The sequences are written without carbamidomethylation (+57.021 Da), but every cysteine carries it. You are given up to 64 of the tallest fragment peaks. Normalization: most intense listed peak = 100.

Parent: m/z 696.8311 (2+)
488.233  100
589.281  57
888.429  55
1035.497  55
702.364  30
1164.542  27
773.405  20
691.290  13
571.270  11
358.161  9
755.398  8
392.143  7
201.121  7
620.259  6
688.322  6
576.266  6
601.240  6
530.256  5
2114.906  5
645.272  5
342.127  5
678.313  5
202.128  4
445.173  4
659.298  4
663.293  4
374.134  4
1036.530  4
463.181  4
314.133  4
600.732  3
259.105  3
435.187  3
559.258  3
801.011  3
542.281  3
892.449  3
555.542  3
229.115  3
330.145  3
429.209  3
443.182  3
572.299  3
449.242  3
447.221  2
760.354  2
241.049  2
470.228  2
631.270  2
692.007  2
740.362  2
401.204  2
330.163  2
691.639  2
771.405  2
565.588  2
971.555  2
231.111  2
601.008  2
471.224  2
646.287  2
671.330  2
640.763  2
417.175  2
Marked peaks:
| m/z | ion |
|---|---|
| 201.121 | a2+ |
| 229.115 | b2+ |
| 314.133 | int. TPD |
| 330.163 | a3+ |
| 342.127 | int. PDE |
| 358.161 | b3+ |
| 374.134 | int. EFD-H2O |
| 392.143 | int. EFD |
| 401.204 | int. DAIT |
| 447.221 | int. FDAI |
| 463.181 | int. EFDA |
| 470.228 | y4-H2O+ |
| 488.233 | y4+ |
| 571.270 | y5-H2O+ |
| 589.281 | y5+ |
| 620.259 | b5+ |
| 663.293 | a6+ |
| 688.322 | prec-NH3++ |
| 691.290 | b6+ |
| 702.364 | y6+ |
| 755.398 | y7-H2O+ |
| 773.405 | y7+ |
| 888.429 | y8+ |
| 1035.497 | y9+ |
| 1164.542 | y10+ |
Peptide matches: {"DIEFDAITPDEK": "almost certain, 99%"}
PTMs: none
Theoretical neutral mass: 1391.6456 Da
Mass error: +1.4 ppm
Bond coverage: 7 of 11
Precursor neutral mass: 1391.648 Da

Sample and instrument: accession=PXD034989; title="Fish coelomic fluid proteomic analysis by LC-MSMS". Protease used: trypsin. The peptides were measured on timsTOF Pro.